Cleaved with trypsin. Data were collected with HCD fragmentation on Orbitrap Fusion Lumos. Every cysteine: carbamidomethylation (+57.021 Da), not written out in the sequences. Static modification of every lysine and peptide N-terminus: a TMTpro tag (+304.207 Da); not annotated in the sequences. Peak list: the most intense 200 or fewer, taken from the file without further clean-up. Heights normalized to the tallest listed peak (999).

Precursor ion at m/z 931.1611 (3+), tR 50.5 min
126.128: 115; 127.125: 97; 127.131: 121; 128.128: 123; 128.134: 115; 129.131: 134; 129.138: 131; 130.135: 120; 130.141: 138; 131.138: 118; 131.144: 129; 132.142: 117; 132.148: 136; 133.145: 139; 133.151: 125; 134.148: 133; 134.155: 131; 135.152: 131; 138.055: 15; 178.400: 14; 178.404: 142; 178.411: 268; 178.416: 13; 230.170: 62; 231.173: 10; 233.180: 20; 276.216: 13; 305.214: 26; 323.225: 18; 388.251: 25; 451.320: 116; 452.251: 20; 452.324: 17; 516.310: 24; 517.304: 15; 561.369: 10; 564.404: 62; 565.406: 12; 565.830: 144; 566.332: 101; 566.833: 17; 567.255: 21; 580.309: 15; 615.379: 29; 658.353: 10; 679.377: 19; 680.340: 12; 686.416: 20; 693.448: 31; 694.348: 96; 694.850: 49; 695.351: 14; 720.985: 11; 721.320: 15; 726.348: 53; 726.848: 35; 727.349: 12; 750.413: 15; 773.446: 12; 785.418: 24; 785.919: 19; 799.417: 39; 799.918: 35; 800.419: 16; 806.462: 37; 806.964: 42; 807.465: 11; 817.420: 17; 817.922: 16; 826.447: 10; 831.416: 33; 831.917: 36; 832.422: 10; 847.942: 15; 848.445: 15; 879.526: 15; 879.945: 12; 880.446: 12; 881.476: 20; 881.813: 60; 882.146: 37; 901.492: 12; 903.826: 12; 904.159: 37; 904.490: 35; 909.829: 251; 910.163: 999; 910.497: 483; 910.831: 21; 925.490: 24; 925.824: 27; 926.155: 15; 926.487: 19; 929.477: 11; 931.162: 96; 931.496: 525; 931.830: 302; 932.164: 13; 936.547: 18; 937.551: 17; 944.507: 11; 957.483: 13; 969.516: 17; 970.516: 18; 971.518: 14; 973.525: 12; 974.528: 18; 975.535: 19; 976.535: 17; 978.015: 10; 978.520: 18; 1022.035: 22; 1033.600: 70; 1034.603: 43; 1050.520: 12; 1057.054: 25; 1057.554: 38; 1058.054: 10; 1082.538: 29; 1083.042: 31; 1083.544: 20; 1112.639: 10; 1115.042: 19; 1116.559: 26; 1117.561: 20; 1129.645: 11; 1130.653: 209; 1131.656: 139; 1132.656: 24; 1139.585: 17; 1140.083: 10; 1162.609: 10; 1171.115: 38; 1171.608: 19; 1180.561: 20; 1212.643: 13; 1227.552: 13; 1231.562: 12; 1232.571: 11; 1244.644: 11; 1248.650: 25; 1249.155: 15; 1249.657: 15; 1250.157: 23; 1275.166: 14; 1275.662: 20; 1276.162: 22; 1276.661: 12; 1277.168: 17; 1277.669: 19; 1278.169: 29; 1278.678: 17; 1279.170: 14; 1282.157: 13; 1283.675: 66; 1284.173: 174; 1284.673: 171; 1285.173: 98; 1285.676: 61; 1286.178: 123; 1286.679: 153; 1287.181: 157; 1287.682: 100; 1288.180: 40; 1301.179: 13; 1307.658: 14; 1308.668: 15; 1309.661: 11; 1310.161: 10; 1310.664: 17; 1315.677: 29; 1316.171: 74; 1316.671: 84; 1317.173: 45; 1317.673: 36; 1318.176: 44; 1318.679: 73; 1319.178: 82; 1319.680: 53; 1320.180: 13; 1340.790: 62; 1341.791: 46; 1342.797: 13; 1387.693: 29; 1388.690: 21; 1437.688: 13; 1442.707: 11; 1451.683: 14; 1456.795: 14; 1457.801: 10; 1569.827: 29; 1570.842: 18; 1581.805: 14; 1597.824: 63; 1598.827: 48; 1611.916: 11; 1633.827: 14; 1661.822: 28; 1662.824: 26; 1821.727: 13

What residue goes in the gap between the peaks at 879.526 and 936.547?
A residue mass of 57.021, that of glycine (G), matches the observed gap of 57.021.

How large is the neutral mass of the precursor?
M = (m/z − 1.00728) × 3 = 2790.461 Da.

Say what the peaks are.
{"451.320": "y1 +K", "564.404": "y2 +I", "693.448": "y3 +E", "879.526": "y4 +W", "936.547": "y5 +G", "1033.600": "y6 +P", "517.304": "y6++", "1130.653": "y7 +P", "565.830": "y7++", "1340.790": "y9 +PL", "1611.916": "y11 +RD", "806.462": "y11++", "978.015": "y15++", "1057.054": "y17++ +AS", "452.251": "b1 +M[Oxidation]", "580.309": "b2 +Q", "679.377": "b3 +V", "750.413": "b4 +A", "1180.561": "b9", "1451.683": "b11 +RD", "726.348": "b11++", "1661.822": "b13 +PL", "831.416": "b13++", "879.945": "b14++ +P", "1112.639": "y7-H2O", "516.310": "b2-CH4SO", "615.379": "b3-CH4SO", "686.416": "b4-CH4SO", "773.446": "b5-CH4SO", "944.507": "b7-CH4SO", "1116.559": "b9-CH4SO", "1387.693": "b11-CH4SO", "1597.824": "b13-CH4SO", "1633.827": "a13", "909.829": "precursor-CH4SO+++", "925.490": "precursor-NH3+++", "931.162": "precursor+++", "567.255": "int. PPGWE", "680.340": "int. PPGWEI", "305.214": "tag ion", "126.128": "reporter", "127.125": "reporter", "127.131": "reporter", "128.128": "reporter", "128.134": "reporter", "129.131": "reporter", "129.138": "reporter", "130.135": "reporter", "130.141": "reporter", "131.138": "reporter", "131.144": "reporter", "132.142": "reporter", "132.148": "reporter", "133.145": "reporter", "133.151": "reporter", "134.148": "reporter", "134.155": "reporter", "135.152": "reporter", "452.324": "y1 isotope", "565.406": "y2 isotope", "566.332": "y7++ isotope", "566.833": "y7++ 2nd isotope", "726.848": "b11++ isotope", "727.349": "b11++ 2nd isotope", "806.964": "y11++ isotope", "807.465": "y11++ 2nd isotope", "831.917": "b13++ isotope", "832.422": "b13++ 2nd isotope", "880.446": "b14++ isotope", "925.824": "precursor-NH3+++ isotope", "926.155": "precursor-NH3+++ 2nd isotope", "926.487": "precursor-NH3+++ 3rd isotope", "937.551": "y5 isotope", "978.520": "y15++ isotope", "1034.603": "y6 isotope", "1057.554": "y17++ isotope", "1058.054": "y17++ 2nd isotope", "1117.561": "b9-CH4SO isotope", "1131.656": "y7 isotope", "1132.656": "y7 2nd isotope", "1341.791": "y9 isotope", "1342.797": "y9 2nd isotope", "1388.690": "b11-CH4SO isotope", "1598.827": "b13-CH4SO isotope", "1662.824": "b13 isotope"}

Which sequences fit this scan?
M[Oxidation]QVASGNGDRDPLPPGWEIK
ID confidence: high, 99%